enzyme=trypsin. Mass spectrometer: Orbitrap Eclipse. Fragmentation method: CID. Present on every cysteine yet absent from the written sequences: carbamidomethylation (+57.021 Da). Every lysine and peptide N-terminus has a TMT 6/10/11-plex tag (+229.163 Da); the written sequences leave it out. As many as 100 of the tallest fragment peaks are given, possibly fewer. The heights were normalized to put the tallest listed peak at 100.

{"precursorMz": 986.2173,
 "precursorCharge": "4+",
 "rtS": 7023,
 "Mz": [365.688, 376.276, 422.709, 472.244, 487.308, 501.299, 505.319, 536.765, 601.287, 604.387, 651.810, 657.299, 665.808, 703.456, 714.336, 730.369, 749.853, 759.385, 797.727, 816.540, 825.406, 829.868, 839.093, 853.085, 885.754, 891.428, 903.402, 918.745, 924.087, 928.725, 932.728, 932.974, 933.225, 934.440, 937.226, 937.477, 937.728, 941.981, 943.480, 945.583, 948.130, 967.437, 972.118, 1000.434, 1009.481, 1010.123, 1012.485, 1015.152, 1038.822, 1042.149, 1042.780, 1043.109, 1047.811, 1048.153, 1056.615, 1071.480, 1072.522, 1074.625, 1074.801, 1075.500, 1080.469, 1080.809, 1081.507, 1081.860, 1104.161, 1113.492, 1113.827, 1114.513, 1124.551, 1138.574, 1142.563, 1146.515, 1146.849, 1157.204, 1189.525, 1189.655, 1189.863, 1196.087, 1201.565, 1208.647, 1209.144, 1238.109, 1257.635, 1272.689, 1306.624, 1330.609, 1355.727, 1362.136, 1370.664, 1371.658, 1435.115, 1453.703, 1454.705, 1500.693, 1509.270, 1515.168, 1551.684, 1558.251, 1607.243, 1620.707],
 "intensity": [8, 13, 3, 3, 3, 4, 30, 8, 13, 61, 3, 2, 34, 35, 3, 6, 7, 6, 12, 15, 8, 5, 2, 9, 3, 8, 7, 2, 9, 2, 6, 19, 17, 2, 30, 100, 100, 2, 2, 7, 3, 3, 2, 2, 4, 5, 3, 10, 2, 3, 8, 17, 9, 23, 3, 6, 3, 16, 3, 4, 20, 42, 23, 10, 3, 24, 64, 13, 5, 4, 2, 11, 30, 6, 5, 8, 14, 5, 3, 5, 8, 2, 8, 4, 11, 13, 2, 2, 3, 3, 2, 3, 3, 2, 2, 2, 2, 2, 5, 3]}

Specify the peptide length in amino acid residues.
It contains 26 residues.

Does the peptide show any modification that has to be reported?
Yes, it is modified: phosphorylation on T17 and phosphorylation on T18.

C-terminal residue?
Lysine, written K.

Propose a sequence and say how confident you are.
RDNDNVEEEPACFLKDT(ph)T(ph)DEELVVEK (very high)

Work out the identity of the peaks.
376.276 [y1+]; 505.319 [y2+]; 604.387 [y3+]; 703.456 [y4+]; 816.540 [y5+]; 945.583 [y6+]; 1074.625 [y7+]; 1189.655 [y8+]; 1370.664 [y9+]; 1551.684 [y10+]; 1012.485 [y12++]; 1142.563 [y14++]; 1306.624 [y17++]; 501.299 [b2+]; 730.369 [b4+]; 365.688 [b4++]; 422.709 [b5++]; 943.480 [b6+]; 472.244 [b6++]; 1072.522 [b7+]; 536.765 [b7++]; 1201.565 [b8+]; 601.287 [b8++]; 1330.609 [b9+]; 665.808 [b9++]; 714.336 [b10++]; 749.853 [b11++]; 829.868 [b12++]; 903.402 [b13++]; 1138.574 [b15++]; 759.385 [b15+++]; 1196.087 [b16++]; 797.727 [b16+++]; 1042.780 [b21+++]; 1080.469 [b22+++]; 1113.492 [b23+++]; 1146.515 [b24+++]; 1189.525 [b25+++]; 487.308 [y2-H2O+]; 1056.615 [y7-H2O+]; 1272.689 [y9-H3PO4+]; 1453.703 [y10-H3PO4+]; 1257.635 [y17-H3PO4++]; 1362.136 [y18-H2O++]; 657.299 [b9-NH3++]; 1043.109 [b21+++ 13C]; 1080.809 [b22+++ 13C]; 1113.827 [b23+++ 13C]; 1146.849 [b24+++ 13C]; 1189.863 [b25+++ 13C]; 1371.658 [y9+ 13C]; 1454.705 [y10-H3PO4+ 13C]

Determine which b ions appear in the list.
b2, b4, b5, b6, b7, b8, b9, b10, b11, b12, b13, b15, b16, b21, b22, b23, b24 and b25.

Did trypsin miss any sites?
2 in total, after R1 and K15.

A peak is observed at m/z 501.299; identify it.
m/z 501.299 is labelled b2+, which refers to the first 2 residues (RD), charge 1+.

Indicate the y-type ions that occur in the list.
y1, y2, y3, y4, y5, y6, y7, y8, y9, y10, y12, y14 and y17.